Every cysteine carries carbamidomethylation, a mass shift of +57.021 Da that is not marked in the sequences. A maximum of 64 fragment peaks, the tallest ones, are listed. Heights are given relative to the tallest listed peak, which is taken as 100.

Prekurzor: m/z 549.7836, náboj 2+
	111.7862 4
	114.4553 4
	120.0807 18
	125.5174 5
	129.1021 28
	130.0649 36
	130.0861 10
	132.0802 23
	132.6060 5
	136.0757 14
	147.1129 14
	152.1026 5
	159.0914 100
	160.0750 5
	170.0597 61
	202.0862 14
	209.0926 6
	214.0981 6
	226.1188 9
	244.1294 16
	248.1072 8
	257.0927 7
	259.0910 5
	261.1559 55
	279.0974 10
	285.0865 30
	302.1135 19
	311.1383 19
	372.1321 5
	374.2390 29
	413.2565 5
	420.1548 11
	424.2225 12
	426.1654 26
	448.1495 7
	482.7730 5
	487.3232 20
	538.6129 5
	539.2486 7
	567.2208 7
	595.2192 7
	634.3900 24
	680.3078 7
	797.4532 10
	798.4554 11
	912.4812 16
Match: WDYFLINK
Confidence: confident, 99%
Monoisotopic mass: 1097.5546 Da
Precursor error: -1.8 ppm
Matched intensity: 60%
Bonds covered: 7 of 7
Stretches of unproven order: none
Fragment matches:
147.1129,y1
261.1559,y2
374.2390,y3
487.3232,y4
634.3900,y5
797.4532,y6
912.4812,y7
302.1135,b2
129.1021,y1-H2O
130.0861,y1-NH3
244.1294,y2-NH3
279.0974,int(DY)
311.1383,int(YF)
424.2225,int(YFL)
426.1654,int(DYF)
539.2486,int(DYFL)
120.0807,immonium F
136.0757,immonium Y
159.0914,immonium W

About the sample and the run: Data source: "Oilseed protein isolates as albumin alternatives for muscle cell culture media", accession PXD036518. Sample conditions: organism: Brassica napus; material: rapeseed protein isolate; extract: alkaline extraction, acid precipitation, soluble at pH 7.2, ultrafiltration 3 kDa. The digestion used trypsin. Instrument and fragmentation method: Orbitrap Exploris 480, HCD.